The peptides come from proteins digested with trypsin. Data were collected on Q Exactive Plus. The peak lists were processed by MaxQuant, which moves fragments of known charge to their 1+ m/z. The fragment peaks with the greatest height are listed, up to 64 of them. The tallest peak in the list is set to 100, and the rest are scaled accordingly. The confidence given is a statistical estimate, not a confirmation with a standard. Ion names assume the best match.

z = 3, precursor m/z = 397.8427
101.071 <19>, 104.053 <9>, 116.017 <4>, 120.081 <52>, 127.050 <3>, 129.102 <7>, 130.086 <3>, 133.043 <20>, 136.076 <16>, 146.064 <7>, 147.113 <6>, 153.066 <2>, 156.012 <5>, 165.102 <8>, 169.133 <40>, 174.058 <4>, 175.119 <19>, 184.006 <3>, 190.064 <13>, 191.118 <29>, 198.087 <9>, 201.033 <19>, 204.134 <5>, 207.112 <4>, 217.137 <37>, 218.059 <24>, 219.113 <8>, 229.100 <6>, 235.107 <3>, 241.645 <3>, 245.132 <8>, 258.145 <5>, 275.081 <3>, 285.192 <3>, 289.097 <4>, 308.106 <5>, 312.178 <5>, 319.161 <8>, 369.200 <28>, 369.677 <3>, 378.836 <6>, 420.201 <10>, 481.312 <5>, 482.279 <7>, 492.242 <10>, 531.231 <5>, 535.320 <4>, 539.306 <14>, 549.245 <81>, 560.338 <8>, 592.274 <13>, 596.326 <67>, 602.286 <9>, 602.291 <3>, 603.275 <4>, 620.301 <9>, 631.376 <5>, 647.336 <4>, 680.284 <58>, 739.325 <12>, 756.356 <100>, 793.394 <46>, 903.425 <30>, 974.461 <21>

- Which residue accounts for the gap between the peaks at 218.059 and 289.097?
  gap=71.038; residue=alanine (A); residue mass=71.037

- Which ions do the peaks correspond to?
  y1 +R 175.12 | y2 +H 312.18 | y3 +G 369.20 | y4 +L 482.28 | y4(2+) 241.65 | y5 +G 539.31 | y6 +G 596.33 | y7 +C[+57.0215] 756.36 | y8 +F 903.43 | y9 +A 974.46 | y10(3+) +C[+57.0215] 378.84 | b2 +GC[+57.0215] 218.06 | b3 +A 289.10 | y7-17 739.33 | a2 190.06 | internal-AF-28 191.12 | internal-AF 219.11 | internal-C[+57.0215]GG 275.08 | internal-FC[+57.0215] 308.11 | imm(F) 120.08 | imm(C(cam)) 133.04

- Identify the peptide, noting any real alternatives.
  {"GC[+57.0215]AFC[+57.0215]GGLGHR": "secure, 99%"}